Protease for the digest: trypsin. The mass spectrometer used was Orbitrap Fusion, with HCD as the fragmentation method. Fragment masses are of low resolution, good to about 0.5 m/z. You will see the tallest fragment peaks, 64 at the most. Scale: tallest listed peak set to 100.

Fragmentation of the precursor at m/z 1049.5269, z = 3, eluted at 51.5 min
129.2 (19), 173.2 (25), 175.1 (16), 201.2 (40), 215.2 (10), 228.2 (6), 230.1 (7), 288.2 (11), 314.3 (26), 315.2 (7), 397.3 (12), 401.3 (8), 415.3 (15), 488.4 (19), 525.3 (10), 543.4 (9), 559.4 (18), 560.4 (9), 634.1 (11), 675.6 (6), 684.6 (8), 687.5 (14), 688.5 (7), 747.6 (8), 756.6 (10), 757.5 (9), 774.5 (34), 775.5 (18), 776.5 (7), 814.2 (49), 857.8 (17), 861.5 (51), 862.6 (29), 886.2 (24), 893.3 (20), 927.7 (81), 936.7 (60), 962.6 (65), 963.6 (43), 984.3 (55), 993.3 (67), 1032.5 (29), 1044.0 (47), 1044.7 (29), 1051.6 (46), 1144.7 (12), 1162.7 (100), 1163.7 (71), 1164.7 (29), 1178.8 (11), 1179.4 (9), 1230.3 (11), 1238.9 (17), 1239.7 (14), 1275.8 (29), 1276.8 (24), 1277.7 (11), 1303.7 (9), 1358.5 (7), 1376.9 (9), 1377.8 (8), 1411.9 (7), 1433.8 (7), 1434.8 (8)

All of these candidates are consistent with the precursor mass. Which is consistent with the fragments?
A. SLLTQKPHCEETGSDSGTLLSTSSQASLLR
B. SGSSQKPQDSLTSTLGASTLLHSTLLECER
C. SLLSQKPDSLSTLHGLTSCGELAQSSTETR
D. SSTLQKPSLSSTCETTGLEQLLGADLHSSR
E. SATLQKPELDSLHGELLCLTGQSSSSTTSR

SLLTQKPHCEETGSDSGTLLSTSSQASLLR, choice A.

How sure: confident, 99%
Peak assignments: y(1) = 175.1; y(2) = 288.2; y(3) = 401.3; y(4) = 488.4; y(5) = 559.4; y(6) = 687.5; y(7) = 774.5; y(8) = 861.5; y(9) = 962.6; y(11) = 1162.7; y(12) = 1275.8; y(13) = 1376.9; y(14) = 1433.8; y(24)++ = 1238.9; b(2) = 201.2; b(3) = 314.3; b(4) = 415.3; b(5) = 543.4; b(11)++ = 634.1; b(12)++ = 684.6; b(14)++ = 756.6; b(15)++ = 814.2; b(17)++ = 886.2; b(18)++ = 936.7; b(19)++ = 993.3; y(11)-H2O = 1144.7; b(4)-H2O = 397.3; b(18)-H2O++ = 927.7; a(2) = 173.2; b(5)-H2O or y(10)++ = 525.3; b(16)++ or b(25)-H2O+++ = 857.8; parent-H2O+++ = 1044.0; y(5) M+1 = 560.4; y(6) M+1 = 688.5; y(7) M+1 = 775.5; y(8) M+1 = 862.6; y(9) M+1 = 963.6; y(11) M+1 = 1163.7; y(12) M+1 = 1276.8; y(13) M+1 = 1377.8; y(14) M+1 = 1434.8